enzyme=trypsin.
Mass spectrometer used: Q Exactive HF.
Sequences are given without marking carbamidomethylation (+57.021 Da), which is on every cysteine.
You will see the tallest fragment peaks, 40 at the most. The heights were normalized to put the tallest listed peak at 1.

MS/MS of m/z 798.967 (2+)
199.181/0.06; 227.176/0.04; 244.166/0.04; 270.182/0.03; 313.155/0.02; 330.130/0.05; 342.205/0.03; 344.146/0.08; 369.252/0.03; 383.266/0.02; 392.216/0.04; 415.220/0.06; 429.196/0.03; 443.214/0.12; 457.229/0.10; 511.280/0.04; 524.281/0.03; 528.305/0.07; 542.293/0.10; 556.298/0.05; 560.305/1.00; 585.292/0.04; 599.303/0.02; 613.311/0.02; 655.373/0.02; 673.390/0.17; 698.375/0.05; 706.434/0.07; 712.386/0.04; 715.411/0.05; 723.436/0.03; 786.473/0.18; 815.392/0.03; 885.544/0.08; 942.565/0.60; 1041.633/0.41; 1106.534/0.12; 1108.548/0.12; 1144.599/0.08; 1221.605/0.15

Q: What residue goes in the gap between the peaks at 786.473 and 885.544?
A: That is a gap of 99.071, so it matches valine (V) (residue mass 99.068).

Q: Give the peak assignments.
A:
199.181: a2
227.176: b2
270.182: int GVL
330.130: int DDV
342.205: b3
344.146: int LDD
369.252: int VGVL
383.266: int GVLI
392.216: y4
429.196: int DDVV
443.214: int LDDV
457.229: b4
528.305: a5
542.293: y6-18
556.298: b5
560.305: y6
655.373: b6
673.390: y7
712.386: b7
786.473: y8
885.544: y9
942.565: y10
1041.633: y11

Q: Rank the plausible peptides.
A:
* ILDDVVGVLIPAGSTK (confidence 99%)

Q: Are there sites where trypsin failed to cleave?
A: None present.

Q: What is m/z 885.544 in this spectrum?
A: Ion: y9. m/z: 885.544. Corresponds to the last 9 residues (VLIPAGSTK), charge 1+.